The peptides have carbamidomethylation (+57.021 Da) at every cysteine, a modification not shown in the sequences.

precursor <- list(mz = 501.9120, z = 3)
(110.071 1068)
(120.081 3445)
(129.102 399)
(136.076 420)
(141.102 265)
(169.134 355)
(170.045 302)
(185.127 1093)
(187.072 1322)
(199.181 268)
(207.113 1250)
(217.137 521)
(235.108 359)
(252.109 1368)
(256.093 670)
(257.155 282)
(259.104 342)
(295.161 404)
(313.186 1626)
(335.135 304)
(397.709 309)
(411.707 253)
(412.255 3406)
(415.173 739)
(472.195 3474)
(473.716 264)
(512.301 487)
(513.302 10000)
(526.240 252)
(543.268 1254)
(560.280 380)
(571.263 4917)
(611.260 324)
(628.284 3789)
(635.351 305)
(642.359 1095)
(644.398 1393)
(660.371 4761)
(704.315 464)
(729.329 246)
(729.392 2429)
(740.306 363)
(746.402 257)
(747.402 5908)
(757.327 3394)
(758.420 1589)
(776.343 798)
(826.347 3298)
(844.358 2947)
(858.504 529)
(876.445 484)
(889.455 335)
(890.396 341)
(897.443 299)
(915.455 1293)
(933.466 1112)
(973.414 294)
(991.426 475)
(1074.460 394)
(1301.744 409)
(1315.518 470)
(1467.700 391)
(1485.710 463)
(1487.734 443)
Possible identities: {"HNYGVGESFTVQR(+10)": "99%"}
PTMs: a heavy SILAC label on R13
Error: +0.0 ppm
Bond coverage: 11 of 12
Observed mass: 1502.714 Da
Order not shown by the fragments: H1-N2
Ion assignments: 110.071: imm H, 120.081: imm F, 136.076: imm Y, 185.127: y_1, 187.072: internal GE, 207.113: internal SF-CO, 235.108: internal SF, 252.109: b_2, 257.155: y_4++, 313.186: y_2, 335.135: internal NYG, 412.255: y_3, 415.173: b_3, 472.195: b_4, 513.302: y_4, 543.268: a_5, 571.263: b_5, 611.260: b_6-NH3, 628.284: b_6, 642.359: y_5-H2O, 660.371: y_5, 729.329: a_7, 729.392: y_6-H2O, 740.306: b_7-NH3, 747.402: y_6, 757.327: b_7, 826.347: b_8-H2O, 844.358: b_8, 876.445: y_7, 915.455: y_8-H2O, 933.466: y_8, 973.414: b_9-H2O, 991.426: b_9, 1074.460: b_10-H2O

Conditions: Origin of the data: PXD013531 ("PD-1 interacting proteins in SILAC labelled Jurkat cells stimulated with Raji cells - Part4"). Organism: Homo sapiens. Recorded for this sample: strain: Jurkat T cells with heavy-labelled Raji B cells; material: PD-1-OST affinity-purified complexes from cell lysate; extract: Strep-Tactin affinity purification. Peptides were produced with trypsin as the protease. The mass spectrometer used for acquisition was Orbitrap Fusion Lumos. Processing: isotope clusters collapsed and converted to charge 1; other peaks left as measured.